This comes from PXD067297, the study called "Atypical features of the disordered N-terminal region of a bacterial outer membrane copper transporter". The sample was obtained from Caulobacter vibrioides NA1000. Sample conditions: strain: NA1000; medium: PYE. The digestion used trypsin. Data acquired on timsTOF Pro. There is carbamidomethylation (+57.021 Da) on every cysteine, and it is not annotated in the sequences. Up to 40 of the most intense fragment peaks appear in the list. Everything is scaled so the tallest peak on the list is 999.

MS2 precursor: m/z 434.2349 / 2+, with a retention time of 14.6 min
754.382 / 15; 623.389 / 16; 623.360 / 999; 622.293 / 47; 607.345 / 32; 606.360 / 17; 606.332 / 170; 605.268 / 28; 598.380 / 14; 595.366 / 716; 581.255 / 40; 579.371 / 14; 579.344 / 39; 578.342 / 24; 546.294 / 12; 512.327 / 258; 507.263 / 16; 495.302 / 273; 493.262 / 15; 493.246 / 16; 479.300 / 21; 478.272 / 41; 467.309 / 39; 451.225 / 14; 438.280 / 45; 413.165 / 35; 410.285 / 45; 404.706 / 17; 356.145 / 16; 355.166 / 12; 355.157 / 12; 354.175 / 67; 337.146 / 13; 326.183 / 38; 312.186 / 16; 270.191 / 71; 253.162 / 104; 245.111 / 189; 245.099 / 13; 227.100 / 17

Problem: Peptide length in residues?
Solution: Peptide length = 8 residues.

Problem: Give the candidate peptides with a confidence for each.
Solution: LRPAGQPE (0.99)

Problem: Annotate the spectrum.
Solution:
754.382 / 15 y7; 623.389 / 16 n/a; 623.360 / 999 b6; 622.293 / 47 n/a; 607.345 / 32 n/a; 606.360 / 17 n/a; 606.332 / 170 b6-NH3; 605.268 / 28 n/a; 598.380 / 14 n/a; 595.366 / 716 a6; 581.255 / 40 y6-NH3; 579.371 / 14 n/a; 579.344 / 39 n/a; 578.342 / 24 n/a; 546.294 / 12 n/a; 512.327 / 258 n/a; 507.263 / 16 n/a; 495.302 / 273 b5; 493.262 / 15 n/a; 493.246 / 16 n/a; 479.300 / 21 n/a; 478.272 / 41 b5-NH3; 467.309 / 39 a5; 451.225 / 14 internal-PAGQP; 438.280 / 45 b4; 413.165 / 35 y4-NH3; 410.285 / 45 a4; 404.706 / 17 n/a; 356.145 / 16 y3-NH3; 355.166 / 12 n/a; 355.157 / 12 y3-H2O; 354.175 / 67 internal-PAGQ; 337.146 / 13 n/a; 326.183 / 38 n/a; 312.186 / 16 b6++; 270.191 / 71 b2; 253.162 / 104 b2-NH3; 245.111 / 189 y2; 245.099 / 13 n/a; 227.100 / 17 y2-H2O

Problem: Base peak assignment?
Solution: Identity of m/z 623.360: b6 - the first 6 residues (LRPAGQ), charge 1+.